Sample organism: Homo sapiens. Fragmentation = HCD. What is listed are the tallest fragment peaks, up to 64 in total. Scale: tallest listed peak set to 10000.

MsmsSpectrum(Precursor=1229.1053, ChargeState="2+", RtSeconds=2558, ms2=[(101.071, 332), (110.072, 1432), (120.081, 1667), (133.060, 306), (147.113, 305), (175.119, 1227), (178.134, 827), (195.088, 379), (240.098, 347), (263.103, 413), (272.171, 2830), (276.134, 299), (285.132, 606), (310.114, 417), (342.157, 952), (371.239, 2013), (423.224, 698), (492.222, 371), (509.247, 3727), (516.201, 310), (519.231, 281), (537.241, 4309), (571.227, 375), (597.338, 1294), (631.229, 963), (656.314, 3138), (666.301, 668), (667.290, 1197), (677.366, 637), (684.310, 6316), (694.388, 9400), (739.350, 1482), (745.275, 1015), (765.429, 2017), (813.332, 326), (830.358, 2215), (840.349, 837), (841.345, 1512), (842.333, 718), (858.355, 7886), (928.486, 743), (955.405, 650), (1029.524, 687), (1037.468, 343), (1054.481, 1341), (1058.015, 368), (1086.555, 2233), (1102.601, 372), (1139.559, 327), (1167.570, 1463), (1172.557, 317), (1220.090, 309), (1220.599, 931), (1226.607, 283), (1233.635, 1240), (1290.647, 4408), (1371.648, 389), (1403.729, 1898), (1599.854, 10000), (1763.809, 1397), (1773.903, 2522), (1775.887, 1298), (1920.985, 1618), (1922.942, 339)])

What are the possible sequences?
[Carbamyl]-LNDGHFMPVLGFGTYAPPEVPR (0.99)

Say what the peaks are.
110.072	imm. H
120.081	imm. F
175.119	y1
195.088	int GH
272.171	y2
285.132	int HF
310.114	int DGH
342.157	int GHF
371.239	y3
423.224	int PPEV
597.338	y5
677.366	y6-NH3
694.388	y6
765.429	y7
830.358	a7
840.349	b7-H2O
858.355	b7
928.486	y8
955.405	b8
1029.524	y9
1054.481	b9
1086.555	y10
1139.559	a10
1167.570	b10
1220.090	prec-H2O^2
1220.599	prec-NH3^2
1233.635	y11
1290.647	y12
1371.648	b12
1403.729	y13
1599.854	y15
1763.809	b16

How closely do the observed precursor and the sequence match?
Since the calculated m/z is 1229.1046, the error works out to +0.5 ppm.

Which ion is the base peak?
Ion: y15. m/z: 1599.854. Corresponds to the last 15 residues (PVLGFGTYAPPEVPR), charge 1+.